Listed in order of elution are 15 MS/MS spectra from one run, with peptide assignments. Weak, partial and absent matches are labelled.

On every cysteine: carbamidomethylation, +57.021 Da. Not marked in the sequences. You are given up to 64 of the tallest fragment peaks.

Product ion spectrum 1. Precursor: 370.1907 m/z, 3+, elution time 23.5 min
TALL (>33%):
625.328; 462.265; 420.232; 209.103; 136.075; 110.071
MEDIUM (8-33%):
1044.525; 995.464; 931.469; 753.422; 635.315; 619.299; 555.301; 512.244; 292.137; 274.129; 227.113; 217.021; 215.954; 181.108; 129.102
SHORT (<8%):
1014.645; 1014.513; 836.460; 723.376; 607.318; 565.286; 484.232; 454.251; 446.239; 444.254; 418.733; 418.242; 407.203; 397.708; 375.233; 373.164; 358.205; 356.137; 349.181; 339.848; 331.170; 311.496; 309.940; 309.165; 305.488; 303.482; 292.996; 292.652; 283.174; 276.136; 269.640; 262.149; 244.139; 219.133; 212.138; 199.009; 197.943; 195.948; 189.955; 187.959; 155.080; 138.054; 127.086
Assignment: HAM[+15.9949]KYSRSL
Reliability: firm
Competing matches: -
Calculated mass: 1107.5495 Da
Intensity explained: 57%
Protein match: AF4/FMR2 family member 2 (AFF2, P51816)
Fragment matches:
ion	m/z
H immonium	110.071
Y immonium	136.075
a2	181.108
b2	209.103
y2	219.133
int(SR)	244.139
int(M[+15.9949]K)	276.136
b3-CH4SO	292.137
int(SRS)	331.170
b3	356.137
y3-NH3	358.205
y3	375.233
int(YSR)	407.203
b4-CH4SO	420.232
y4-H2O	444.254
y4	462.265
b4	484.232
y5-H2O	607.318
y5	625.328
y6	753.422
y7-CH4SO	836.460

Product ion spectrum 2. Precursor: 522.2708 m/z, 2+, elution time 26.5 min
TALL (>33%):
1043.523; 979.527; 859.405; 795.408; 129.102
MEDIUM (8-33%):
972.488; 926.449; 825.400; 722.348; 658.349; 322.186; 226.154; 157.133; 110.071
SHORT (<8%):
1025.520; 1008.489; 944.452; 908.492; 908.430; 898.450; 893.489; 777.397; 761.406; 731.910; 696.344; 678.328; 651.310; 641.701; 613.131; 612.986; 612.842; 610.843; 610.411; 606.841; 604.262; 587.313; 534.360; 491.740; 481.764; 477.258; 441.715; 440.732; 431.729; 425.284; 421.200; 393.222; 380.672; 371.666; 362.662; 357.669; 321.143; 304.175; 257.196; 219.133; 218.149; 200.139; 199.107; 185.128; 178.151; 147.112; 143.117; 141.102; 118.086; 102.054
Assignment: ALHARM[+15.9949]ETV
Reliability: firm
Competing matches: -
Calculated mass: 1042.5230 Da
Intensity explained: 69%
Protein match: RNA polymerase II elongation factor ELL2 (ELL2, O00472)
Fragment matches:
ion	m/z
E immonium	102.054
H immonium	110.071
y1	118.086
a2	157.133
b2	185.128
y2	219.133
b3-H2O	304.175
b3	322.186
b4	393.222
y7-H2O++	421.200
y5-CH4SO	587.313
y5	651.310
y6-CH4SO	658.349
y6	722.348
b7-CH4SO	761.406
y7-CH4SO	795.408
b7	825.400
y7	859.405
a8	898.450
b8-H2O	908.430
y8-CH4SO	908.492
b8	926.449
y8	972.488
prec	1043.523

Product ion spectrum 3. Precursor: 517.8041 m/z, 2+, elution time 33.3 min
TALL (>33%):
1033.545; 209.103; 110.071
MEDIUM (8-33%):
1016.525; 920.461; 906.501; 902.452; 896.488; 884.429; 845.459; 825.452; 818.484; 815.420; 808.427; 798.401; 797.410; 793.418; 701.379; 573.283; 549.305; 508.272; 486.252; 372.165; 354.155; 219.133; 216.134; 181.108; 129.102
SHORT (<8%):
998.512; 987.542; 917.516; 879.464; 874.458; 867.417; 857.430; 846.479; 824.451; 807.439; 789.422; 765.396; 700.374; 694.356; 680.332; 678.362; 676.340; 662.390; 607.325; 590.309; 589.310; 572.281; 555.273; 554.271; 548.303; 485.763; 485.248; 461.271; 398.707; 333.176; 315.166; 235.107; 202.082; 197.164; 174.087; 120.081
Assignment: KILEQPHAV
Reliability: good
Competing matches: -
Calculated mass: 1033.5920 Da
Intensity explained: 13%
Protein match: Ubiquitin carboxyl-terminal hydrolase CYLD (CYLD, Q9NQC7)
Fragment matches:
ion	m/z
H immonium	110.071
y6	680.332
y7	793.418
a7	818.484
b7	846.479
y8	906.501
b8	917.516

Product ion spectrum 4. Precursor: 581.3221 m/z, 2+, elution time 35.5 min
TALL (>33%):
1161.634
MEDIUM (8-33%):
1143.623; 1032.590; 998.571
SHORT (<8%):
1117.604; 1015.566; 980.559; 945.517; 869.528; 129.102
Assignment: EPIRNRITY
Reliability: good
Competing matches: -
Calculated mass: 1160.6302 Da
Intensity explained: 81%
Protein match: Rab proteins geranylgeranyltransferase component A 2 (CHML, P26374)
Fragment matches:
ion	m/z
b8	980.559
y8-NH3	1015.566
y8	1032.590
prec	1161.634

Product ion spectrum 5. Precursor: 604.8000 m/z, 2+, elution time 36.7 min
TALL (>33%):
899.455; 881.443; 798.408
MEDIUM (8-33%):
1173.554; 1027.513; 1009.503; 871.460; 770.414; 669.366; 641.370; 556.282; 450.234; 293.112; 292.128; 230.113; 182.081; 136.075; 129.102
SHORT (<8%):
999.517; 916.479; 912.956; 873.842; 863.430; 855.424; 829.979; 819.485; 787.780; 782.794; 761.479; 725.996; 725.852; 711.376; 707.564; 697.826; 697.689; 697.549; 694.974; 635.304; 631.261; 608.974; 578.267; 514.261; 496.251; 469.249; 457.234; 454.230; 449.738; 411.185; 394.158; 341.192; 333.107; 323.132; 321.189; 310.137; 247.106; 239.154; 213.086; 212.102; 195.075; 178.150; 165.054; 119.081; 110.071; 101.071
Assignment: SPRQSLETQY
Reliability: firm
Competing matches: -
Calculated mass: 1207.5833 Da
Intensity explained: 74%
Protein match: Serine/threonine-protein kinase SIK2 (SIK2, Q9H0K1)
Fragment matches:
ion	m/z
Q immonium	101.071
Y immonium	136.075
y1	182.081
int(TQ-H2O)	212.102
int(TQ)	230.113
y2-H2O	292.128
y2-NH3	293.112
y2	310.137
b3	341.192
y3-NH3	394.158
y3	411.185
b8++	450.234
b4	469.249
b9++	514.261
b5	556.282
y5-H2O	635.304
a6	641.370
b6	669.366
int(PRQSLE)	711.376
a7	770.414
b7	798.408
a8	871.460
b8-H2O	881.443
b8	899.455
a9	999.517
b9-H2O	1009.503
b9	1027.513

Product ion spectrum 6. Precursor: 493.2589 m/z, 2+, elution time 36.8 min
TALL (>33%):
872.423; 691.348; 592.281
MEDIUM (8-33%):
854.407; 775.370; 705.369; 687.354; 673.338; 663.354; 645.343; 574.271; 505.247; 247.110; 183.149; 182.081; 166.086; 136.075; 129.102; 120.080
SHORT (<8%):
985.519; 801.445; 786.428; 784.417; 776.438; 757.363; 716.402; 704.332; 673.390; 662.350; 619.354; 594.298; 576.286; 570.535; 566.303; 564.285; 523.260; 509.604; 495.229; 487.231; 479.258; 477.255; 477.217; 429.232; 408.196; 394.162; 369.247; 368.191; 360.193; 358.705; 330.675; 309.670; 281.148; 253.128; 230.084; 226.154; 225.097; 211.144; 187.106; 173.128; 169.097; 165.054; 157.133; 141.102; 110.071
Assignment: LPAAQHSVY
Reliability: firm
Competing matches: -
Calculated mass: 984.5029 Da
Intensity explained: 51%
Protein match: Maestro heat-like repeat-containing protein family member 1 (MROH1, Q8NDA8)
Fragment matches:
ion	m/z
H immonium	110.071
Y immonium	136.075
int(PA-CO)	141.102
int(PA)	169.097
y1	182.081
a2	183.149
int(SV)	187.106
b2	211.144
int(HS)	225.097
y2	281.148
b6++	309.670
int(PAAQ)	368.191
int(AAQH)	408.196
y4-H2O	487.231
int(PAAQH)	505.247
int(PAAQHS)	592.281
b7-H2O	687.354
y6	704.332
b7	705.369
y7-H2O	757.363
y7	775.370
b8-H2O	786.428
y8-H2O	854.407
y8	872.423

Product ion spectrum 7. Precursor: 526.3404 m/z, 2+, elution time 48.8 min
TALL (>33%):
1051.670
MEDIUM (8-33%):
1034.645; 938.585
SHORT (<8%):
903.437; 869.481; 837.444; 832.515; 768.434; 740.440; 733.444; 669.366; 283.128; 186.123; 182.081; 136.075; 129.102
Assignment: NPRLLRVAL
Reliability: tentative
Competing matches: -
Fragment matches:
ion	m/z
b6-NH3	733.444
b7-NH3	832.515
prec	1051.670

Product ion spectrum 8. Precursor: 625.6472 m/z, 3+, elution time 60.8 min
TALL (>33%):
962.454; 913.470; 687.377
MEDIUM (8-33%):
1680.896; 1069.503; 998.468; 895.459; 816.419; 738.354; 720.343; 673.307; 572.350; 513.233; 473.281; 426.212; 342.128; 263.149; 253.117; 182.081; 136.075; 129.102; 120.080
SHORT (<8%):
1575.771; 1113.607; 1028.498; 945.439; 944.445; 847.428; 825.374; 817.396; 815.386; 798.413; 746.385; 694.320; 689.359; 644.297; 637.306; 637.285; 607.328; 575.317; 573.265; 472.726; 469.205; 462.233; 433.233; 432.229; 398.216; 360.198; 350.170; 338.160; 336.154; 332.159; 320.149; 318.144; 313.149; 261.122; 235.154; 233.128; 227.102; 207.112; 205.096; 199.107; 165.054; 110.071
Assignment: FGEKLNGTDPEDVIRNA
Reliability: firm
Competing matches: -
Calculated mass: 1873.9170 Da
Intensity explained: 54%
Fragment matches:
ion	m/z
F immonium	120.080
int(PE-CO)	199.107
b2	205.096
int(PE)	227.102
int(DPE)	342.128
y3	360.198
b4	462.233
b9-H2O++	472.726
y4	473.281
y5	572.350
b5	575.317
y6	687.377
b6	689.359
b7	746.385
y7-H2O	798.413
y7	816.419
b8	847.428
y8-H2O	895.459
y8	913.470
b9-H2O	944.445
b9	962.454
y9	1028.498

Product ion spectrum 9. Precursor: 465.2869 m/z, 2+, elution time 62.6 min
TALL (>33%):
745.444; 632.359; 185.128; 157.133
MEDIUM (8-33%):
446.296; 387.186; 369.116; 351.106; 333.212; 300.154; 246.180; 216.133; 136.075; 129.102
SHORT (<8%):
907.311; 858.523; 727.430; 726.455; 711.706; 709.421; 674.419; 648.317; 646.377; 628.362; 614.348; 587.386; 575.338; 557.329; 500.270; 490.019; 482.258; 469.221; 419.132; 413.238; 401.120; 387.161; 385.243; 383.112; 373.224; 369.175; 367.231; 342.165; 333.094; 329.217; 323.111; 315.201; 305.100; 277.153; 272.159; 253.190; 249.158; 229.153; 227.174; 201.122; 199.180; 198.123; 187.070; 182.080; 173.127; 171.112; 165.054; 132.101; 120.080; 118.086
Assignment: ALLGELSKV
Reliability: firm
Competing matches: -
Calculated mass: 928.5593 Da
Intensity explained: 74%
Protein match: ATP-binding cassette sub-family C member 6 (ABCC6, O95255)
Fragment matches:
ion	m/z
y1	118.086
a2	157.133
int(LG)	171.112
int(LS-CO)	173.127
b2	185.128
int(GE)	187.070
int(SK-H2O)	198.123
int(LL-CO)	199.180
int(LS)	201.122
int(SK)	216.133
int(LL)	227.174
y2-NH3	229.153
y2	246.180
int(LGE)	300.154
y3-H2O	315.201
int(LSK)	329.217
y3	333.212
y7++	373.224
int(GELS)	387.186
int(LLGE)	413.238
y4	446.296
y5-H2O	557.329
y5	575.338
y6-H2O	614.348
y6	632.359
y7-H2O	727.430
y7	745.444
y8	858.523

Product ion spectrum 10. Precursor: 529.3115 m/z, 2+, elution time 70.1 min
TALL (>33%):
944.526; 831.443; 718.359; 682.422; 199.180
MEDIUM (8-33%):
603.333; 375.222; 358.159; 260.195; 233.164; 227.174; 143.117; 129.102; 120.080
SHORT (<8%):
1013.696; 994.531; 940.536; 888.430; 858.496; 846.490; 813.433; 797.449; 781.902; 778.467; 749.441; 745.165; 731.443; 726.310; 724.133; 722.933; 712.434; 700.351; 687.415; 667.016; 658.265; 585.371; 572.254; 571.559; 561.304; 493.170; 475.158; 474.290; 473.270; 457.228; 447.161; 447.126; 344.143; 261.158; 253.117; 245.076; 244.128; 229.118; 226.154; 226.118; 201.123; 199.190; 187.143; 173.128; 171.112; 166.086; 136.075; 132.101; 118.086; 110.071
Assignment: ILIDEVDKI
Reliability: firm
Competing matches: -
Calculated mass: 1056.6067 Da
Intensity explained: 58%
Protein match: Lon protease homolog, mitochondrial (LONP1, P36776)
Fragment matches:
ion	m/z
y1	132.101
a2	199.180
int(ID-CO)	201.123
b2	227.174
int(ID)	229.118
int(DK)	244.128
int(DE)	245.076
y2	260.195
int(DEV)	344.143
int(IDE)	358.159
y3	375.222
int(IDEV)	457.228
y4	474.290
y5	603.333
y6-H2O	700.351
y6	718.359
y7-H2O	813.433
y7	831.443
y8	944.526

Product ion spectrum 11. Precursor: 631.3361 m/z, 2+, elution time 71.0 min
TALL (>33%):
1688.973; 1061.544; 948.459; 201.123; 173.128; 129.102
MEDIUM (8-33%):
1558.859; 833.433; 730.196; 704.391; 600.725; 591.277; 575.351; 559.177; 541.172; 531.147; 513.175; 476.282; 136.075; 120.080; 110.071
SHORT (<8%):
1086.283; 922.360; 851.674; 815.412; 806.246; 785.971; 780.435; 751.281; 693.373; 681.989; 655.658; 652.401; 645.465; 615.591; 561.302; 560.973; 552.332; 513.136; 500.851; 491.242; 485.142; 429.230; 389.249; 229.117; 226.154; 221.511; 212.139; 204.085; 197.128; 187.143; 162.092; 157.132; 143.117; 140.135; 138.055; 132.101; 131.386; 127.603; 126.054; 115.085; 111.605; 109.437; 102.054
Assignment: SLLDEEVSRTL
Reliability: firm
Competing matches: -
Calculated mass: 1260.6561 Da
Intensity explained: 44%
Protein match: 7SK snRNA methylphosphate capping enzyme (MEPCE, Q7L2J0)
Fragment matches:
ion	m/z
E immonium	102.054
y1	132.101
a2	173.128
b2	201.123
int(LD)	229.117
y3	389.249
b4	429.230
y4	476.282
y5	575.351
y6	704.391
y7	833.433
y8	948.459
y9	1061.544

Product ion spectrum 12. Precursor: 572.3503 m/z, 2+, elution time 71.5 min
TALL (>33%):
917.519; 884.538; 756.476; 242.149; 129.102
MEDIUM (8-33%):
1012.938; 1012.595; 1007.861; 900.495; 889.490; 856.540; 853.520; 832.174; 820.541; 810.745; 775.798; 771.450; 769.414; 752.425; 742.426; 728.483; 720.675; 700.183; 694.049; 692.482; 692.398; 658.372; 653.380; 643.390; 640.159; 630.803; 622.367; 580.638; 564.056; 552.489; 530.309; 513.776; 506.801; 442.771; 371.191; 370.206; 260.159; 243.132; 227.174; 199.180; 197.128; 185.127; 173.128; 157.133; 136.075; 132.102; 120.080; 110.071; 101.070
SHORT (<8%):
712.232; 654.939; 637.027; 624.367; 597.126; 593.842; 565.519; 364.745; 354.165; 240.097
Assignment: LLM[+15.9949]RLLQQL
Reliability: firm
Competing matches: -
Calculated mass: 1142.6846 Da
Intensity explained: 51%
Protein match: Solute carrier family 2, facilitated glucose transporter member 6 (SLC2A6, Q9UGQ3)
Fragment matches:
ion	m/z
Q immonium	101.070
y1	132.102
a2	199.180
b2	227.174
y2-H2O	242.149
y2-NH3	243.132
y2	260.159
y3-H2O	370.206
y3-NH3	371.191
b7++	442.771
b8++	506.801
b4	530.309
b5	643.390
b6-CH4SO	692.482
a6	728.483
b6	756.476
b7-CH4SO	820.541
y7-CH4SO	853.520
a7	856.540
b7	884.538
y7-NH3	900.495
y7	917.519
b8	1012.595

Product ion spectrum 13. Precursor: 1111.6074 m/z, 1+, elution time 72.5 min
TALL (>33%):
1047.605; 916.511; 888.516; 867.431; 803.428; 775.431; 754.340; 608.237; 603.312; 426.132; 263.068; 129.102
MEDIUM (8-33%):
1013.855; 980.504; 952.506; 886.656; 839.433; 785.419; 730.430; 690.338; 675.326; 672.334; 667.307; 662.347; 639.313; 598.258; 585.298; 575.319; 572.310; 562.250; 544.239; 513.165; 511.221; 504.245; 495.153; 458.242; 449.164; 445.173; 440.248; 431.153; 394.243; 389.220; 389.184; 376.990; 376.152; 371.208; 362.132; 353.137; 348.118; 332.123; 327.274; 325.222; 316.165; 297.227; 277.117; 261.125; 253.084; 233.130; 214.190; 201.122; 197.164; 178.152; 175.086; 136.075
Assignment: KIM[+15.9949]DYSLLL
Reliability: good
Competing matches: -
Calculated mass: 1110.5995 Da
Intensity explained: 39%
Fragment matches:
ion	m/z
Y immonium	136.075
a2	214.190
b3-CH4SO	325.222
b3	389.220
b4-CH4SO	440.248
b4	504.245
b5-CH4SO	603.312
a5	639.313
b5	667.307
b6-CH4SO	690.338
b6	754.340
b7-CH4SO	803.428
a7	839.433
b7	867.431
b8-CH4SO	916.511
a8	952.506
b8	980.504
prec-CH4SO	1047.605

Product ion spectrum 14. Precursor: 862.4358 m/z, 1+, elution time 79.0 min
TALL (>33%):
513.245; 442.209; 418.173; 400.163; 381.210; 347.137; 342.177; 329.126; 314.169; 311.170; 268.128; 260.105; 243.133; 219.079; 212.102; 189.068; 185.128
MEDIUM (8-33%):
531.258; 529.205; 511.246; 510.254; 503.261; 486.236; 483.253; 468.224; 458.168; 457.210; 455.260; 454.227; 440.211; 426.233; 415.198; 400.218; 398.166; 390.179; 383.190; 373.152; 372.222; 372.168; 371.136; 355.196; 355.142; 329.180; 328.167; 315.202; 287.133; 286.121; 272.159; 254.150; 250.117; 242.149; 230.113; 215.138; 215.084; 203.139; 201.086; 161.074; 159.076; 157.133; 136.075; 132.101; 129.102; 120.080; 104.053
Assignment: GMASALEAL
Reliability: good
Competing matches: -
Calculated mass: 861.4266 Da
Intensity explained: 42%
Protein match: Vasodilator-stimulated phosphoprotein (VASP, P50552)
Fragment matches:
ion	m/z
M immonium	104.053
y1	132.101
a2	161.074
y2-H2O	185.128
b2	189.068
y2	203.139
int(ASA-H2O)	212.102
int(ASA)	230.113
int(SAL-H2O)	254.150
b3	260.105
int(SAL)	272.159
y3-H2O	314.169
b4-H2O	329.126
b4	347.137
a5	390.179
b5-H2O	400.163
b5	418.173
a6	503.261
b6-H2O	513.245
b6	531.258

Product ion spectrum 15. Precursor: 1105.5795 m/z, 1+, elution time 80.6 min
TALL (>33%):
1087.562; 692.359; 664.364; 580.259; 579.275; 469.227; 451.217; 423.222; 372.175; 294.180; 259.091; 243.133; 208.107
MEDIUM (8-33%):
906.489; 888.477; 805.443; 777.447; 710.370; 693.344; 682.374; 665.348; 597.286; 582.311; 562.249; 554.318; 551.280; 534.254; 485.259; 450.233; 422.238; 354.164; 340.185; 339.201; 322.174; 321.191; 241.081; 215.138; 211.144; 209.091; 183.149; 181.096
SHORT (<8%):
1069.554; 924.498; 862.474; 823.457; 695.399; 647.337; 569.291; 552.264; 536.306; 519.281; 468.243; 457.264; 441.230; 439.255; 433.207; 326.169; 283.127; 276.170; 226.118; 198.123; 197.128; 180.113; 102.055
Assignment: QPLEEIITY
Reliability: firm
Competing matches: -
Calculated mass: 1104.5703 Da
Intensity explained: 76%
Protein match: Prostaglandin E synthase 2 (PTGES2, Q9H7Z7)
Fragment matches:
ion	m/z
E immonium	102.055
int(PL-CO)	183.149
int(IT-H2O)	197.128
a2	198.123
int(PL)	211.144
int(IT)	215.138
b2	226.118
int(EE-H2O)	241.081
int(LE)	243.133
int(EE)	259.091
y2	283.127
int(PLE-H2O)	322.174
b3	339.201
int(PLE)	340.185
int(LEE-H2O)	354.164
int(LEE)	372.175
b4-H2O	450.233
b4-NH3	451.217
int(EIIT)	457.264
b4	468.243
int(PLEE)	469.227
int(LEEI)	485.259
a5	569.291
b5-H2O	579.275
b5-NH3	580.259
int(PLEEI)	582.311
b5	597.286
a6	682.374
b6-H2O	692.359
b6-NH3	693.344
int(PLEEII)	695.399
b6	710.370
b7-H2O	805.443
b7	823.457
b8-H2O	906.489
b8	924.498
prec-H2O	1087.562

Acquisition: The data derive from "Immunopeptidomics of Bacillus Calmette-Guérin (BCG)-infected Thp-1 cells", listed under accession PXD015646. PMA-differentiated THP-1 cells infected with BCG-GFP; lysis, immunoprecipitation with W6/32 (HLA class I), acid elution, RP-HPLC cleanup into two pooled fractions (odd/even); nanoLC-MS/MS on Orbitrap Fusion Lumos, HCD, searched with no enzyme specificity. The sample: organism: Homo sapiens infected with Mycobacterium bovis BCG; strain: THP-1; material: macrophage-like cells (PMA-differentiated); treatment: infection with BCG-GFP; extract: HLA class I-bound peptides (W6/32 immunoprecipitation); fraction: pooled even HPLC fractions. The spectra come from peptides that were not subjected to protease digestion. Acquisition was done on Orbitrap Fusion Lumos.